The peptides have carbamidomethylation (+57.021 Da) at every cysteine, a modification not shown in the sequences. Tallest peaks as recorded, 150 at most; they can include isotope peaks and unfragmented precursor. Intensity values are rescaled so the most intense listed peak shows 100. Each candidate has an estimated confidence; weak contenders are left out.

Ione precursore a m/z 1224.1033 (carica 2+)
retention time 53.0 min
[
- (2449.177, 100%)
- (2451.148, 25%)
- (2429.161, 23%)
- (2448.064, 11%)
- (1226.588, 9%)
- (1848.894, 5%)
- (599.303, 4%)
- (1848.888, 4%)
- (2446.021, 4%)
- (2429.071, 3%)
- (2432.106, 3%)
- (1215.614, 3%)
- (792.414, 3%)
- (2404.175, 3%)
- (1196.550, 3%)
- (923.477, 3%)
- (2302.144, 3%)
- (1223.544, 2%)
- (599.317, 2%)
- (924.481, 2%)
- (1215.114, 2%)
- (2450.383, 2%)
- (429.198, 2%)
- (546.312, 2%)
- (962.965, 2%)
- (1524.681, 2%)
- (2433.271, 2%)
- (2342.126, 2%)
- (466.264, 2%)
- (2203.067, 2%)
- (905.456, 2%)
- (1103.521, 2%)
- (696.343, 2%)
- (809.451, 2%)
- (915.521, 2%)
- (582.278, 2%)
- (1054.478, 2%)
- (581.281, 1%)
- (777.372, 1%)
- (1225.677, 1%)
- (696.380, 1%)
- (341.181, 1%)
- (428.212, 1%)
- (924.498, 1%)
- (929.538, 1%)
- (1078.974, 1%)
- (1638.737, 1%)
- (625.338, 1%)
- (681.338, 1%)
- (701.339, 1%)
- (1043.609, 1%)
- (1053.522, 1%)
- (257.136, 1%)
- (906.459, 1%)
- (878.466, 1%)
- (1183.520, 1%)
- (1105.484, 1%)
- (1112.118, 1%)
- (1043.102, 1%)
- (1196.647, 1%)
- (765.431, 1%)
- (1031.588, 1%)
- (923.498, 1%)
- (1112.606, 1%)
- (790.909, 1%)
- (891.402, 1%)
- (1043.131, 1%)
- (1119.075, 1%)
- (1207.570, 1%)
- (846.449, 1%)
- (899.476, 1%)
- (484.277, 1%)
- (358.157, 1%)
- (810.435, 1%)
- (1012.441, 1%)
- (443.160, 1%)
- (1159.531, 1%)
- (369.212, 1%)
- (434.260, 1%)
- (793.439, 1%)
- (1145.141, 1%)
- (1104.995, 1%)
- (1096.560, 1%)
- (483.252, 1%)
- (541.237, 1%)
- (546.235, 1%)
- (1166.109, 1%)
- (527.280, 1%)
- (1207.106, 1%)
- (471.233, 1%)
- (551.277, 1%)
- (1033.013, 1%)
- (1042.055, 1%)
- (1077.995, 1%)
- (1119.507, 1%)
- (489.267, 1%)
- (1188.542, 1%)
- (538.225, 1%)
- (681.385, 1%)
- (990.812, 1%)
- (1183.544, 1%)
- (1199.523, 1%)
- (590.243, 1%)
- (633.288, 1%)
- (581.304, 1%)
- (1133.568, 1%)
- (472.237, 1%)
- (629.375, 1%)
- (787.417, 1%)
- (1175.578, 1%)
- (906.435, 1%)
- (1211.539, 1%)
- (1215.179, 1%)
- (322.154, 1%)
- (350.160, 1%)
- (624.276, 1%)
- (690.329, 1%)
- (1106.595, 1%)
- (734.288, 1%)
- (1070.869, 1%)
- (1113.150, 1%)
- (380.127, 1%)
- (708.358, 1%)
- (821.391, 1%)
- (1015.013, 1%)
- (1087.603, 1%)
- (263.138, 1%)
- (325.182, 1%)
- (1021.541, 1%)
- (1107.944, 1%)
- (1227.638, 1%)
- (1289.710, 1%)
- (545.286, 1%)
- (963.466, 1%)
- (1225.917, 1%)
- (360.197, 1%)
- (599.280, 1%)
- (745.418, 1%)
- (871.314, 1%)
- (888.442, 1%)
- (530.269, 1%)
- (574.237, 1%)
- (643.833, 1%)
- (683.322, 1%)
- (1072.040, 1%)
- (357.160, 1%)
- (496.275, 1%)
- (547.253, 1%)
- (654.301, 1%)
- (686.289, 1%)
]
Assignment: QILEDPLNPIMENYSEEGISR, 0.90
Formula: C105H167N27O38S | Calculated mass: 2446.1686 Da | Precursor mass error: +9.6 ppm | Explained intensity: 11% | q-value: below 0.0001 | Neutral mass: 2446.192 Da | Order not fixed by the main ion series: Q1-I2, L3-E4, P9-M11, N13-Y14, E16-R21
Fragment matches:
ion	m/z
y6	690.329
y7	777.372
y9	1054.478
y10	1183.520
y13	1524.681
y14	1638.737
y16	1848.888
y19²⁺	1103.521
b4	484.277
b5	599.303
b6	696.343
b7	809.451
b8	923.477
b4-H2O	466.264
b5-NH3	582.278
b7-NH3	792.414
b8-H2O	905.456
b8-H2O+i	906.459
b8+i	924.481

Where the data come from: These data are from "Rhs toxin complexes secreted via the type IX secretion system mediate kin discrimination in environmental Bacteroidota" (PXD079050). The sample under study is from Chryseobacterium nematophagum. Experimental condition: material: culture supernatant (secreted proteins); time: overnight culture; extract: TCA precipitation. Digestion was done with trypsin. Acquisition was done on timsTOF HT.